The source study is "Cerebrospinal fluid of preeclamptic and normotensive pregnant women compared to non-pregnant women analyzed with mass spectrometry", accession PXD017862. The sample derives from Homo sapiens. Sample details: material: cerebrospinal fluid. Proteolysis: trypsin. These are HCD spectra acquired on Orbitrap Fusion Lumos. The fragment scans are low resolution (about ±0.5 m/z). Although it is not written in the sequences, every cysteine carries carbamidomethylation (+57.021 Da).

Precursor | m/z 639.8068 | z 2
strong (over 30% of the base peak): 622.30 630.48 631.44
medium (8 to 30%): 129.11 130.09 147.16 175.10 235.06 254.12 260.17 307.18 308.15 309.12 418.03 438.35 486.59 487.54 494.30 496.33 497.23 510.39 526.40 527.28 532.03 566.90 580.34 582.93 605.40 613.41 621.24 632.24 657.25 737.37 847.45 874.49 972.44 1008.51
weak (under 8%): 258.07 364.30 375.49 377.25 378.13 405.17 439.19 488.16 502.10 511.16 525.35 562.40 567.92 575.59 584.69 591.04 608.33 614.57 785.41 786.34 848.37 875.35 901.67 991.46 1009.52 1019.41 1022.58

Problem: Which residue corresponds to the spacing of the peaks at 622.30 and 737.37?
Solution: The gap amounts to 115.07; the matching residue is aspartate (D) at residue mass 115.03.

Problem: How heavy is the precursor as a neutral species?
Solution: The calculation (m/z − 1.00728) × 2 returns 1277.599 Da.

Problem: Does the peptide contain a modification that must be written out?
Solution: Nope.

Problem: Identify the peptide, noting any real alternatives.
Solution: CPFHDQPHLK (confidence 99%)

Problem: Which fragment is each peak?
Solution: 622.30 is y5; 630.48 is prec-H2O²⁺; 510.39 is b8²⁺; 494.30 is y4; 874.49 is y7; 260.17 is y2; 147.16 is y1; 737.37 is y6; 129.11 is y1-H2O; 566.90 is b9²⁺; 657.25 is b5; 258.07 is b2; 785.41 is b6; 377.25 is a3; 991.46 is a8; 405.17 is b3; 1019.41 is b8; 875.35 is y7 isotope

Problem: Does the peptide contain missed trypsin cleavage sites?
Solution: None.

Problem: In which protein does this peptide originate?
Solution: Cystatin-C (CST3, P01034), residues 109 to 118.

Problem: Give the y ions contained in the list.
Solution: y1, y2, y4, y5, y6 and y7.